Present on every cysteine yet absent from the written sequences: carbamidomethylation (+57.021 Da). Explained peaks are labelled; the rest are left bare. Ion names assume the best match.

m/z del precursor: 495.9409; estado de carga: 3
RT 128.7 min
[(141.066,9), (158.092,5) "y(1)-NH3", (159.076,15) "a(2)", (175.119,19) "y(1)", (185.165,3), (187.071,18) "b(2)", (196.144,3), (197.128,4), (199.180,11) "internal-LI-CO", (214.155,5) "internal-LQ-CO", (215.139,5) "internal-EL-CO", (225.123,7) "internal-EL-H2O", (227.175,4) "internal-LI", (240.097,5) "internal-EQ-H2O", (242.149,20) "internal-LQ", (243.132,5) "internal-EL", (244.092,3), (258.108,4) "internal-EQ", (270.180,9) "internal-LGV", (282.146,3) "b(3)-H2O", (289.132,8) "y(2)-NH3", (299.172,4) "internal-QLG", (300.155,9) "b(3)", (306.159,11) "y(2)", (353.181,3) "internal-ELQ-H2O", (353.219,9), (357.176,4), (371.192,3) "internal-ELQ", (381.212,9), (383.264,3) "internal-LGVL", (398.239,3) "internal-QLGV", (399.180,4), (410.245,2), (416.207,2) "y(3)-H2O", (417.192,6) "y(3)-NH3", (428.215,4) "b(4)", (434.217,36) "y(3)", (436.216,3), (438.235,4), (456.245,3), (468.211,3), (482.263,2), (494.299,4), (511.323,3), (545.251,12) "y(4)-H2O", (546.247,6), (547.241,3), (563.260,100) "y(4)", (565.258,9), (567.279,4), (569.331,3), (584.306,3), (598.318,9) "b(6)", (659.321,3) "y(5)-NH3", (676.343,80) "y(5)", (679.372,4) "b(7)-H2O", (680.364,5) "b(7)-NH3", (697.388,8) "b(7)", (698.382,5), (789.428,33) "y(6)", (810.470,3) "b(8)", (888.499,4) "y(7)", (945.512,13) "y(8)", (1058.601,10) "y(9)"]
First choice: GELQLGVLIEQMR - 0.99
Mods: none
Mass error: -0.8 ppm
Explained intensity: 83%
Bond coverage: 11 of 12
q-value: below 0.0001
Precursor neutral mass: 1484.801 Da
Order not fixed by the main ion series: G1-E2

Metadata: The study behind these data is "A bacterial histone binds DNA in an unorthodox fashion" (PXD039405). The sample: organism: Bdellovibrio bacteriovorus; material: cells; extract: whole cell extract; method: Q Exactive, HCD, 120 min gradient. Proteins were proteolysed with trypsin. Fragmentation method: HCD.